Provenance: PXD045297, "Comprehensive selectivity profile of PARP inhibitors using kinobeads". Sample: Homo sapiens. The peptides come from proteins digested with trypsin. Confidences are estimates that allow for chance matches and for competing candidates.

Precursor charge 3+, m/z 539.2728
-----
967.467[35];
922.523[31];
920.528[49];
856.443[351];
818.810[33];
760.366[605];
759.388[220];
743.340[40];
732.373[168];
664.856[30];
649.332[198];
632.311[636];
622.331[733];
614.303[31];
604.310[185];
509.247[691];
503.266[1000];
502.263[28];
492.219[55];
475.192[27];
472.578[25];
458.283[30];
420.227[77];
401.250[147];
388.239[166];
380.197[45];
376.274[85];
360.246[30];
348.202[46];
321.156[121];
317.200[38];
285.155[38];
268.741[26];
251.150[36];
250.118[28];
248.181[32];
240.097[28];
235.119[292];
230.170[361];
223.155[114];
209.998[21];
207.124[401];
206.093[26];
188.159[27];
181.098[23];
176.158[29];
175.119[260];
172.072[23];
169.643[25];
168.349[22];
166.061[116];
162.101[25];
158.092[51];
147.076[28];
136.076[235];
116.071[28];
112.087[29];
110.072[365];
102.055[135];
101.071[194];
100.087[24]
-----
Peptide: [+229.1629]-SADEQPHIGNYR
ID confidence: 0.99
Not ruled out: none
Chemical formula: C66[13C]4H107N20[15N]O23 | Theoretical neutral mass: 1614.7953 Da | Mass error: +0.8 ppm | Share of listed intensity explained: 86% | Bond coverage: 9 of 11 | Neutral mass: 1614.797 Da | Cleavage: one end was not made by the enzyme
Annotation: 503.266 b3, 622.331 y5, 509.247 y4, 632.311 b4, 760.366 b5, 207.124 internal-PH-CO, 110.072 imm(H), 230.170 whole tag, 856.443 y7, 235.119 internal-PH, 175.119 y1, 136.076 imm(Y), 759.388 y6, 101.071 imm(Q), 604.310 a4, 732.373 a5, 388.239 b2, 102.055 imm(E), 321.156 y2-NH3, 223.155 internal-HI-CO, 492.219 y4-NH3, 158.092 y1-NH3, 348.202 internal-PHI, 380.197 y6++, 743.340 b5-NH3, 317.200 b1, 285.155 internal-IGN, 251.150 internal-HI, 967.467 y8-NH3, 614.303 b4-H2O, 360.246 a2, 112.087 imm(R-NH3), 172.072 internal-GN